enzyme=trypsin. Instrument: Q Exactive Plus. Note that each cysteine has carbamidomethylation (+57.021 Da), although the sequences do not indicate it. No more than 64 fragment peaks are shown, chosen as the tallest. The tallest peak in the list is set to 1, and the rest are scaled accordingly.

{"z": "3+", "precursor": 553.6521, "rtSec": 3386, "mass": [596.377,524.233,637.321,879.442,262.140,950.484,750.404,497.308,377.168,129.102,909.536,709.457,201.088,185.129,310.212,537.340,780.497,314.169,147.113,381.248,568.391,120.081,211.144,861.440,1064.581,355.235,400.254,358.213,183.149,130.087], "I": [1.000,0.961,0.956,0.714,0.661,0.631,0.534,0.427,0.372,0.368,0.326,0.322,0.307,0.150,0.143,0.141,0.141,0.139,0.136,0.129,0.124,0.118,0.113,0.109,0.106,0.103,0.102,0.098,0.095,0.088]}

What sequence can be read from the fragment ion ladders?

With a charge of 3+, the precursor at m/z 553.6521 amounts to 1657.934 Da as a neutral molecule.

y series, C-terminal residue first, counted from water plus a proton (19.018):
y1 147.113: +128.095 = K
y2 262.140: +115.027 = D
y3 377.168: +115.028 = D
y4 524.233: +147.065 = F
y5 637.321: +113.088 = L/I
y6 750.404: +113.083 = L/I
y7 879.442: +129.038 = E
y8 950.484: +71.042 = A
From the final y ion to the whole peptide (MH+): 708.46 = a gap, not read here

Here is the b series, read from the N-terminus and starting from a proton (1.007):
b ion 497.308: +496.301 = a gap, not read here
b ion 596.377: +99.069 = V
b ion 709.457: +113.080 = L/I
b ion 780.497: +71.040 = A
b ion 909.536: +129.039 = E

So far the sequence reads <gap 496.301>VLAELLFDDK, with masses in place of the unread parts. Each L may be isoleucine.

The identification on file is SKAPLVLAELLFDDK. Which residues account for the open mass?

- SKAPL: calculated 496.301, observed 496.301
Its calculated mass is 1657.929 Da, and the precursor gives 1657.934.

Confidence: 0.99
Annotation: {"Imm-F": 120.081, "y1-H2O": 129.102, "y1-NH3": 130.087, "y1": 147.113, "internal-PL-CO": 183.149, "internal-LA": 185.129, "internal-AE": 201.088, "internal-PL": 211.144, "y2": 262.140, "internal-PLV": 310.212, "internal-LAE": 314.169, "b7 2+": 355.235, "y3": 377.168, "internal-APLV": 381.248, "b5": 497.308, "y4": 524.233, "b6": 596.377, "y5": 637.321, "b7": 709.457, "y6": 750.404, "b8": 780.497, "y7-H2O": 861.440, "y7": 879.442, "b9": 909.536, "y8": 950.484}